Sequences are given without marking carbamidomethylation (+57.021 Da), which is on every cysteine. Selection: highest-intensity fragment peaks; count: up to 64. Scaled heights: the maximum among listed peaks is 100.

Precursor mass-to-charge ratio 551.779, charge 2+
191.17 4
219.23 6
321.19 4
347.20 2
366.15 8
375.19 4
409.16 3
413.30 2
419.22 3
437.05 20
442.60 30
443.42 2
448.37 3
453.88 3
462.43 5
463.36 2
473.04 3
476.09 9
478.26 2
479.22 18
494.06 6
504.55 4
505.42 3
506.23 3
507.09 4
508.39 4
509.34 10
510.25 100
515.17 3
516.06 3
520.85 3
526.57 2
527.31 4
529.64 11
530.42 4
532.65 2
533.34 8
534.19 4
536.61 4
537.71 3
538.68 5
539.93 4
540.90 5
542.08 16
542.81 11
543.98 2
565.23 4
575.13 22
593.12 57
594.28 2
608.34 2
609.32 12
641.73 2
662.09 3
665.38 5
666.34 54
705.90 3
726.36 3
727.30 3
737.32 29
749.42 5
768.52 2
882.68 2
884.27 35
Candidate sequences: {"SMFAGVPTMR[Label:13C(6)]": "almost certain, 99%"}
Modifications: a heavy SILAC label on R10
Formula: C41[13C]6H77N13O13S2
Calculated monoisotopic mass: 1101.5407 Da
Intensity explained: 67%
Cleavages seen: 6 of 9
Protein: Surfeit locus protein 4 (Surf4, Q64310)
Species: Mus musculus
Stretches of unproven order: S1-M2, T8-R10
Fragment assignments:
191.17 4 a2
219.23 6 unknown
321.19 4 unknown
347.20 2 unknown
366.15 8 b3
375.19 4 unknown
409.16 3 a4
413.30 2 y3
419.22 3 b4-H2O
437.05 20 b4
442.60 30 y8++
443.42 2 unknown
448.37 3 unknown
453.88 3 unknown
462.43 5 unknown
463.36 2 unknown
473.04 3 unknown
476.09 9 b5-H2O
478.26 2 unknown
479.22 18 unknown
494.06 6 b5
504.55 4 unknown
505.42 3 unknown
506.23 3 unknown
507.09 4 unknown
508.39 4 unknown
509.34 10 unknown
510.25 100 y4
515.17 3 unknown
516.06 3 unknown
520.85 3 unknown
526.57 2 unknown
527.31 4 unknown
529.64 11 unknown
530.42 4 unknown
532.65 2 unknown
533.34 8 unknown
534.19 4 unknown
536.61 4 unknown
537.71 3 unknown
538.68 5 unknown
539.93 4 unknown
540.90 5 unknown
542.08 16 unknown
542.81 11 precursor-H2O++
543.98 2 unknown
565.23 4 unknown
575.13 22 b6-H2O
593.12 57 b6
594.28 2 b6 iso1
608.34 2 unknown
609.32 12 y5
641.73 2 unknown
662.09 3 unknown
665.38 5 unknown
666.34 54 y6
705.90 3 unknown
726.36 3 unknown
727.30 3 unknown
737.32 29 y7
749.42 5 unknown
768.52 2 unknown
882.68 2 unknown
884.27 35 y8

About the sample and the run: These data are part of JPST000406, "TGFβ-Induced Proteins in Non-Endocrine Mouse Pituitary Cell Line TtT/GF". Source organism: Mus musculus. Recorded for this sample: strain: TtT/GF; material: cultured cells; silac mix: vehicle (light) and TGFβ (heavy); fraction: fraction 24. Protein cleavage by trypsin. The peptides were measured on LTQ Orbitrap. Fragment tolerance: 0.5 m/z.